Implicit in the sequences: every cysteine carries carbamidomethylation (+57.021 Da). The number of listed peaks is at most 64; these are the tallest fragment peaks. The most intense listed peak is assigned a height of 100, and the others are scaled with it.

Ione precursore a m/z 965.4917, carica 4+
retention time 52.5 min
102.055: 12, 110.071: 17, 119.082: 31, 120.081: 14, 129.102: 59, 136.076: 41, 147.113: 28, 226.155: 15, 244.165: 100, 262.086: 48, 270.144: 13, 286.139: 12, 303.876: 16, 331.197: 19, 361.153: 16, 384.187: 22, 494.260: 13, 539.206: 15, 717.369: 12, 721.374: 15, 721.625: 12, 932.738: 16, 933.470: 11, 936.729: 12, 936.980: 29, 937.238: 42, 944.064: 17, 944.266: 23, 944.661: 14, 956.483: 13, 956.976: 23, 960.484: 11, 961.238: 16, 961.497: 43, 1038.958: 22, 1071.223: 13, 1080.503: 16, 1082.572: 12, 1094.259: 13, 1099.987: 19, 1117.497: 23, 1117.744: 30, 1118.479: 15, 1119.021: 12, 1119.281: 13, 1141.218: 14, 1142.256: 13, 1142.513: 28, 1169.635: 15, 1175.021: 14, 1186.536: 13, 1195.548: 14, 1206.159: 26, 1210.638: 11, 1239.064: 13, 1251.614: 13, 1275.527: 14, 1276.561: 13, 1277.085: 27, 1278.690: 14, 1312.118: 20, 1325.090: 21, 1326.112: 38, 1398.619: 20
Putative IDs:
1) DPDDHTVCHLLFANQTEKDILLRPELEELRNK - 60%
Neutral mass: 3857.938 Da
Fragment annotation: imm E (102.055); imm H (110.071); imm F (120.081); y1-H2O (129.102); y1 (147.113); b9^2 (539.206); y31^4 (936.729); y31^4 isotope (936.980); y31^4 2nd isotope (937.238); precursor-NH3^4 (961.238); precursor-NH3^4 isotope (961.497); y19^2 (1169.635); y21^2 (1278.690)

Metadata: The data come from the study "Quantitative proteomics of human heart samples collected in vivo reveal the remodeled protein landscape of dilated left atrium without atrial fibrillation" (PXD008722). The biological source of the sample is Homo sapiens. Protein digestion was performed with trypsin. The instrument was Q Exactive, and the fragmentation method was HCD.